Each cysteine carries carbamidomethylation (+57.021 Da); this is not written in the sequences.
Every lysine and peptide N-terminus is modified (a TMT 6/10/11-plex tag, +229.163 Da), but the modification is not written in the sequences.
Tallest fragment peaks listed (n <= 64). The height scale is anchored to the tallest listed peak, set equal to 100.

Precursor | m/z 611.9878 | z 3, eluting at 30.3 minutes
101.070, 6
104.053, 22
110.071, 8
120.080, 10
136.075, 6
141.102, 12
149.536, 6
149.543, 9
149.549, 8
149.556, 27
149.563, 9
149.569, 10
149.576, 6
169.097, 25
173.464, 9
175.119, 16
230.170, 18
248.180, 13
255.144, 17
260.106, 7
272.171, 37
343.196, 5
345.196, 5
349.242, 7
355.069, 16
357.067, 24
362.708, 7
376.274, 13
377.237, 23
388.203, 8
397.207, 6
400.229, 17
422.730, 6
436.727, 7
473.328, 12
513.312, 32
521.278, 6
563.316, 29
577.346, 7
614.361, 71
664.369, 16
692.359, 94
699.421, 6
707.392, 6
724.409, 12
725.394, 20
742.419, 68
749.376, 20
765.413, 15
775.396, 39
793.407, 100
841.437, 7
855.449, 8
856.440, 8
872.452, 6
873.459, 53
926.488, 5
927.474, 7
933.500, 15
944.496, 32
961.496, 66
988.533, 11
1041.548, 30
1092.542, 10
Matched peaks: imm Q (101.070) | imm M (104.053) | imm F (120.080) | int. PA-CO (141.102) | int. PA (169.097) | y1 (175.119) | cleaved tag (230.170) | y2-NH3 (255.144) | int. MQ (260.106) | y2 (272.171) | int. QTL (343.196) | a1 (349.242) | y6-H2O^2+ (362.708) | b1 (377.237) | y3 (400.229) | y4 (513.312) | y9^2+ (521.278) | b2 (563.316) | y5 (614.361) | a3 (664.369) | b3 (692.359) | y6-H2O (724.409) | y6-NH3 (725.394) | y6 (742.419) | a4 (765.413) | b4-H2O (775.396) | b4 (793.407) | y7-H2O (855.449) | y7-NH3 (856.440) | b5-H2O (872.452) | y7 (873.459) | y8-H2O (926.488) | y8-NH3 (927.474) | a6 (933.500) | y8 (944.496) | b6 (961.496) | y9 (1041.548) | b7 (1092.542)
Rank 1: FWETPAMQTLQPR (99%)
Modifications: only the fixed ones
Elemental formula: C81[13C]4H129N20[15N]O22S
Monoisotopic mass: 1832.9446 Da
Precursor error: -1.7 ppm
Backbone bonds with an ion: 12 of 12
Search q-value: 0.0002
Source protein: Glucose-methanol-choline oxidoreductase N-terminal domain-containing protein (CTHT_0047270, G0S9V1)
Position in protein: 520-532
Species: Chaetomium thermophilum
Precursor neutral mass: 1832.942 Da

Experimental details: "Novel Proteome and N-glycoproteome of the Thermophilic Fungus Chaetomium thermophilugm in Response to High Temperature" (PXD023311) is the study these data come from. Sampled organism(s): Thermochaetoides thermophila. The sample: strain: CGMCC 3.17990; material: mycelium; medium: CCM medium; time: 3 days growth; temperature: 30, 50 and 55 °C mixed in one TMT set; fraction: 3. The proteins had been digested by trypsin. Peptides were fragmented with HCD and the spectra were recorded on Q Exactive Plus.